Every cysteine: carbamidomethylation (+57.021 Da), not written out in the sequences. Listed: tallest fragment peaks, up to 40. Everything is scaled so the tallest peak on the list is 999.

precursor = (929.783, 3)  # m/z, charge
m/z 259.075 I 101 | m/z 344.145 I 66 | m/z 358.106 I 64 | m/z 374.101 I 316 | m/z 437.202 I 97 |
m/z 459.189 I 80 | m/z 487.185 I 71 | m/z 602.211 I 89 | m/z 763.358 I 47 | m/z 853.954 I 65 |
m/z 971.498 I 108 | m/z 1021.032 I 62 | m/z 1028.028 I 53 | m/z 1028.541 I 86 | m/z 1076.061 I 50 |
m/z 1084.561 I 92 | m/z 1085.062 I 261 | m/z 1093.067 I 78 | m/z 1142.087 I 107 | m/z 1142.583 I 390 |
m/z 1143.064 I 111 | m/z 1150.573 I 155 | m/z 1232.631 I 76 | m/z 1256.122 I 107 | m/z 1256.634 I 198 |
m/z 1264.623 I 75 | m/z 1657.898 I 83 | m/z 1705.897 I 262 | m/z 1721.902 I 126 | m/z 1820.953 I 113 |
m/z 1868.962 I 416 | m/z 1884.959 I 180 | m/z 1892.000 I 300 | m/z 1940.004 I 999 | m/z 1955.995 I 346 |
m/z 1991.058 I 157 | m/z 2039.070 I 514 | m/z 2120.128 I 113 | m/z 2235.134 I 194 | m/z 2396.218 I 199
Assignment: EM(+15.99)DLDEVAYGFLTVANETMTRPIR (highly likely)
Modified residues: oxidation on M2 | Formula: C120H191N31O41S2 | Theoretical neutral mass: 2786.3255 Da | Backbone bonds with an ion: 7 of 23 | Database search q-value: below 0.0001 | Observed mass: 2786.327 Da | Residues whose order the peaks leave open: E1-M2, L4-D5, G10-R24
Peak labels:
1705.897: y15+
1868.962: y16+ +Y
1940.004: y17+ +A
2039.070: y18+ +V
1084.561: y19++ +E
2396.218: y21+ +LD
1256.122: y22++ +D
259.075: b2-H2O+
374.101: b3-H2O+
487.185: b4-H2O+
602.211: b5-H2O+
344.145: int(DLD)
1256.634: y22++ 13C

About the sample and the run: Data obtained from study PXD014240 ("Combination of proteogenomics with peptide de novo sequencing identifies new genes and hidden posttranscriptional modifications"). Origin (species): Sordaria macrospora. Conditions of this sample: strain: R19027 (wild type); genotype: wild type; genome: PRJNA391581; material: mycelium; time: 7 days; medium: BMM liquid medium; method: trypsin digestion, pH 8. Peptides were generated by digestion with trypsin.